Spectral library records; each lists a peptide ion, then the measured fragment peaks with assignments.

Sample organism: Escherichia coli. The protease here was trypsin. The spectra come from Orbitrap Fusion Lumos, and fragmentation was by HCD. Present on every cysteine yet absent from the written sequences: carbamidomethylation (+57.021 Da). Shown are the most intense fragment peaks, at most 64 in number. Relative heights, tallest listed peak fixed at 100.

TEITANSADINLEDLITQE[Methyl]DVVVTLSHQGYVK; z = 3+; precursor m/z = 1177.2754
178.2875 100
203.1034 10 a2
215.1400 7 IT internal
231.0984 34 b2
242.1870 8
344.1831 13 b3
385.1735 8
403.1842 6
427.2205 7 b4-H2O
445.2313 16 b4
466.2681 5 y4
498.2577 11 b5-H2O
516.2688 13 b5
585.2917 5
612.3022 6 b6-H2O
630.3125 10 b6
699.3318 4 b7-H2O
717.3448 8 b7
788.3843 4 b8
791.3859 6
818.4189 10 y7
903.4095 9 b9
908.9792 10 y16 2+
931.5028 7 y8
966.0221 8
998.4849 5 b10-H2O
1016.4941 12 b10
1022.0617 6 y18 2+
1023.4747 9
1032.5520 23 y9
1062.8790 9 y29 3+
1079.5798 8 y19 2+
1100.5748 18 y30 3+
1131.6202 17 y10
1144.0986 12 y20 2+
1165.5983 7
1171.2688 12 p-H2O 3+
1171.6060 48 p-NH3 3+
1200.6411 11 y21 2+
1222.1389 11
1230.6887 10 y11
1243.6200 5 b12
1257.6627 61 y22 2+
1314.2057 18 y23 2+
1342.7123 6
1371.7188 34 y24 2+
1395.2183 12
1407.2386 43 y25 2+
1411.2090 6
1430.7327 4
1444.7845 9 y13
1446.7214 6
1450.7535 35 y26 2+
1487.7806 5
1499.2679 9 y27-NH3 2+
1507.7766 48 y27 2+
1534.7794 5 y28-NH3 2+
1543.2944 15 y28 2+
1543.7960 31 y28 2+ M+1
1585.3109 8 y29-NH3 2+
1587.8435 8 y14
1593.8188 21 y29 2+
1715.8962 7 y15
1816.9529 23 y16
Chance of being right: 0.85

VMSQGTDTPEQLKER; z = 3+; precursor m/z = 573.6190
155.1185 15
157.1341 5
159.0771 2 GT internal
175.1196 2 y1
178.2844 6
178.2895 8
203.1220 37 a2
216.0986 5 SQ internal
217.0826 2 TD internal
231.1171 23 b2
242.1875 2 LK internal
249.1606 4
254.1874 2
318.1498 2 b3
337.6555 3
373.1738 4
408.6927 7
428.1972 2 b4-H2O
432.2588 2 y3
446.2092 2 b4
450.2531 4 y7 2+
465.2346 3
475.8964 2
489.1953 2
490.9135 4
496.9166 7 y13 3+
500.7769 8 y8 2+
522.7485 7
534.5932 5
540.5972 3 y14 3+
545.3422 3 y4
549.2894 2 y9-H2O 2+
558.2897 6 y9 2+
561.6130 3
562.2758 3
564.2677 10
566.9772 2
567.6168 24 p-H2O 3+
598.3771 2
608.8141 8 y10 2+
610.3378 2
628.8212 3
632.3464 2
637.3253 31 y11 2+
692.3504 2 y12-H2O 2+
692.8430 8 y12-NH3 2+
694.8895 2
701.3552 11 y12 2+
718.3473 4
721.3220 2
727.3558 2
730.9112 3
735.8665 5 y13-H2O 2+
736.3648 6 y13-NH3 2+
744.8713 100 y13 2+
770.3438 2
801.3878 2 y14-H2O 2+
810.3912 16 y14 2+
857.4375 2
892.4199 2
899.4970 13 y7
1000.5448 7 y8
1115.5734 3 y9
1273.6414 6 y11
Chance of being right: 0.99

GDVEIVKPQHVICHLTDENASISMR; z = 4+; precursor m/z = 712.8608
173.0562 9 b2
178.2870 16
201.1239 8 SI internal
229.1189 16 VE internal
242.1870 7
272.1249 30 b3
373.1730 9 a4
393.1927 30 y3
401.1680 33 b4
506.2772 30 y4
514.2524 19 b5
552.2978 13 b10 2+
575.9765 10 b15 3+
593.3093 72 y5
601.8318 9 b11 2+
609.9937 9
613.3210 8 b6
645.0806 7 y22 4+
645.3311 7 y22 4+ M+1
648.0021 11 b17 3+
664.3467 29 y6
665.5945 9
668.4113 9
669.8480 23 y23 4+
670.0985 36 y23 4+ M+1
670.3485 28 y23 4+ M+2
691.0164 17 b18 3+
703.3411 22 y18 3+
708.3574 27 p-H2O 4+
708.6069 63 p-NH3 4+
708.8557 68 p-NH3 4+ M+1
729.0301 30 b19 3+
740.3685 9
746.0394 26 y19 3+
752.7095 37 b20 3+
773.3896 9
776.0504 9
778.3897 20 y7
779.0625 59 y20 3+
782.0554 13
806.9199 18 b14 2+
810.7535 8
811.0842 13
816.7571 57 y21 3+
817.0912 100 y21 3+ M+1
823.8871 18 y14 2+
853.7676 18
854.0999 41
859.7709 90 y22 3+
873.4213 16 y15 2+
892.7921 10 y23 3+
893.1278 22 y23 3+ M+1
907.4326 17 y8
942.4521 9
971.9991 8
1022.4590 24 y9
1036.0190 10 b18 2+
1045.9978 8 y18-NH3 2+
1054.5062 41 y18 2+
1093.0421 9 b19 2+
1093.5422 14 b19 2+ M+1
1123.5066 44 y10
1129.0607 11
1236.5912 9 y11
Chance of being right: 0.99